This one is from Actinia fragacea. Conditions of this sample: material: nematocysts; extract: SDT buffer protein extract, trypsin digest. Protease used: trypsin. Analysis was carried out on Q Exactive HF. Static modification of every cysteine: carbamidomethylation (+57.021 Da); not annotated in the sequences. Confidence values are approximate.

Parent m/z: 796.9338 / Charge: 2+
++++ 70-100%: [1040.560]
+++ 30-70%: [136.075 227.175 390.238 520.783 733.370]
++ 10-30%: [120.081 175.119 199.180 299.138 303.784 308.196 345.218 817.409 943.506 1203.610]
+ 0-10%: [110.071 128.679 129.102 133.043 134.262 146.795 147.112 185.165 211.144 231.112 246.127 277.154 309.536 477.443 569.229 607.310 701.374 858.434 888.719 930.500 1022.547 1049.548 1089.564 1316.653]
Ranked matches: {"ILYYPPIPDSSTVK": "fairly confident, 90%"}
Chemical formula: C76H117N15O22 | Monoisotopic mass: 1591.8498 Da | Precursor mass error: +2.1 ppm | Protein: LOW QUALITY PROTEIN: 2-oxoglutarate-dependent dioxygenase htyE-like (LOC116293852, A0A6P8HQ31) | Neutral mass: 1591.853 Da | Order taken from the database: P6-I7, P8-V13
Ions assigned: 129.10 y1-18, 136.08 immonium Y, 147.11 y1, 199.18 a2, 211.14 internal-PI, 227.18 b2, 277.15 internal-LY, 308.20 internal-PPI, 390.24 b3, 520.78 y10^2+, 607.31 internal-PPIPDS, 733.37 y7, 943.51 y9, 1022.55 y10-18, 1040.56 y10